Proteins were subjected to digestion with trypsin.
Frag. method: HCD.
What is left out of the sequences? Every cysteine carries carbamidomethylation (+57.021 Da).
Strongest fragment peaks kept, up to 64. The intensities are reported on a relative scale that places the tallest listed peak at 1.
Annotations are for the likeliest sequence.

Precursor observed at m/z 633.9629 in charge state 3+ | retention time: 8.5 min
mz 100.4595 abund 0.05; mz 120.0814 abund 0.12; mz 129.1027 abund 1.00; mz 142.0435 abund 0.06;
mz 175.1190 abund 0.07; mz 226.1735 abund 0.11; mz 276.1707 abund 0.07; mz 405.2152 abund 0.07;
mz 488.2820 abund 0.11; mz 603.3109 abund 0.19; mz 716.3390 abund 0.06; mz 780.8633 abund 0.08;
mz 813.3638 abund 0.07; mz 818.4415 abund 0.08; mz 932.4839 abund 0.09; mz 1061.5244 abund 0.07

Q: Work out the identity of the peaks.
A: y1 = 175.1190, y4 = 488.2820, y5 = 603.3109, y7 = 818.4415, y8 = 932.4839, y9 = 1061.5244, b2 = 276.1707, b3 = 405.2152, imm(F) = 120.0814

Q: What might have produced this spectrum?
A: FKEGTEM[Oxidation]ENSKDELAR (prob. 0.99)

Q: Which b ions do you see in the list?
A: b2 and b3.

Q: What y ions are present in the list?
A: y1, y4, y5, y7, y8 and y9.

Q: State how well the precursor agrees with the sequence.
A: Calculation gives m/z 633.9633, hence an error of -0.6 ppm.